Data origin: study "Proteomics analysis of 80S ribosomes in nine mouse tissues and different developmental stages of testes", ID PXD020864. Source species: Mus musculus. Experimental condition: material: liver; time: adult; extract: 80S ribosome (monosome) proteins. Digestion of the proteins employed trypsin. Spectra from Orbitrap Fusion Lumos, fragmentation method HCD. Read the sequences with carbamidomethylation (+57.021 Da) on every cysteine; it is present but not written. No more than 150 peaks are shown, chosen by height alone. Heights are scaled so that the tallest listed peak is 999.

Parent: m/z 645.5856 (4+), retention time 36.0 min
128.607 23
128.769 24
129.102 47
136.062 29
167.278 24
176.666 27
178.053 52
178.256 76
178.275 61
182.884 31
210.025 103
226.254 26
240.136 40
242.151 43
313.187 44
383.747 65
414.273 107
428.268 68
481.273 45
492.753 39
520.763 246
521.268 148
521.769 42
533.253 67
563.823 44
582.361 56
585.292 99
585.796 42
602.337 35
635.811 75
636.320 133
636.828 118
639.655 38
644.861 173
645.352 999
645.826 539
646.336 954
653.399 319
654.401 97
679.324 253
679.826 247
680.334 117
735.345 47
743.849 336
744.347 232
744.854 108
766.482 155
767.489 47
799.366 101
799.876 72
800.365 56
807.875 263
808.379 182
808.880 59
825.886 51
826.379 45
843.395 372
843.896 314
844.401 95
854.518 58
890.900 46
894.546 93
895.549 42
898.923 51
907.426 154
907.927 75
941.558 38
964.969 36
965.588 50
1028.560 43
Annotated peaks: 240.136 (int PAA); 242.151 (int LQ); 313.187 (int ALQ); 383.747 (b8²⁺); 414.273 (b4); 428.268 (y3); 520.763 (y10²⁺); 521.268 (y10²⁺ iso1); 521.769 (y10²⁺ iso2); 582.361 (b6); 585.292 (y11²⁺); 585.796 (y11²⁺ iso1); 635.811 (y12²⁺); 653.399 (b7); 654.401 (b7 iso1); 679.324 (y13²⁺); 679.826 (y13²⁺ iso1); 680.334 (y13²⁺ iso2); 735.345 (y14-NH3²⁺); 743.849 (y14²⁺); 744.347 (y14²⁺ iso1); 744.854 (y14²⁺ iso2); 766.482 (b8); 767.489 (b8 iso1); 799.366 (y15-NH3²⁺); 807.875 (y15²⁺); 808.379 (y15²⁺ iso1); 808.880 (y15²⁺ iso2); 843.395 (y16²⁺); 843.896 (y16²⁺ iso1); 844.401 (y16²⁺ iso2); 894.546 (b9); 895.549 (b9 iso1); 898.923 (y17-NH3²⁺); 907.426 (y17²⁺); 907.927 (y17²⁺ iso1); 965.588 (b10)
Best hit: KATIPAALQAQESTEGPGTGQDRPR (high, 99%)
Modified residues: none | Molecular formula: C107H179N35O39 | Precursor mass error: +1.3 ppm | Bond coverage: 12 of 24 | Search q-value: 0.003 | Protein: Sterol 26-hydroxylase, mitochondrial (Cyp27a1, Q9DBG1) | Position in protein: 31-55 | Species: Mus musculus | Measured neutral mass: 2578.313 Da | Residues the ladder does not order: K1-I4, P5-A6, G16-D22, R23-R25